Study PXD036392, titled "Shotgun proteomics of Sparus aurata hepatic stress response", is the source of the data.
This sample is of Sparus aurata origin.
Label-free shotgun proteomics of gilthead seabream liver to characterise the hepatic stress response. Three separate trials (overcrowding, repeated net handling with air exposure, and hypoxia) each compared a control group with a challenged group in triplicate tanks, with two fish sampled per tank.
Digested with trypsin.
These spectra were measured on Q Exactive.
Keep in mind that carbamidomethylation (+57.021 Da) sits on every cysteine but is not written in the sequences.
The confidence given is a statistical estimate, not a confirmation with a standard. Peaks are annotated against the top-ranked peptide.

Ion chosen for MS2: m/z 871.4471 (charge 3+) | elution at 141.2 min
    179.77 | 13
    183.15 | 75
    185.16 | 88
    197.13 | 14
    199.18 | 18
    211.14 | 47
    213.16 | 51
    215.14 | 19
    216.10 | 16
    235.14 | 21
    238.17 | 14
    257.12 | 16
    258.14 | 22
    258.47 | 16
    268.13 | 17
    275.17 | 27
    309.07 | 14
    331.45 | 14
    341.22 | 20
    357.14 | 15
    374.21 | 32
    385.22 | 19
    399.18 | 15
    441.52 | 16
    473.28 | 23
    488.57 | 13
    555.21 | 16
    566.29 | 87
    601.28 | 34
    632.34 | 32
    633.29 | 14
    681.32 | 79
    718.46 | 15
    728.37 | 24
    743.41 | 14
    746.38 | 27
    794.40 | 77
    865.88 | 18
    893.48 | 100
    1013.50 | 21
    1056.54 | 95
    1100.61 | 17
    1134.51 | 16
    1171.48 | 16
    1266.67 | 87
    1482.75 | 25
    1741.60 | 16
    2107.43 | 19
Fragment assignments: 275.17 [y2], 566.29 [y4], 681.32 [y5], 794.40 [y6], 893.48 [y7], 1056.54 [y8], 1266.67 [y10], 1482.75 [y12], 213.16 [b2], 341.22 [b3], 632.34 [b6], 746.38 [b7], 258.14 [y2-NH3], 385.22 [y3-H2O], 728.37 [b7-H2O], 1013.50 [b10-H2O], 185.16 [a2], 183.15 [internal-PL-CO], 211.14 [internal-PL], 216.10 [internal-QS], 257.12 [internal-QQ], 374.21 [internal-PLY], 473.28 [internal-PLYV], 601.28 [internal-PSTVTD]
Plausible peptides: {"LVQSGFNPSTVTDPLYVLDYQQK": "99%"}
Elemental formula: C119H182N28O38; Theoretical neutral mass: 2611.3170 Da; Intensity explained: 75%; Backbone bonds with an ion: 12 of 22; Stretches of unproven order: L1-V2, S4-F6, P8-V11, T12-D13, P14-L15, Y20-Q21, Q22-K23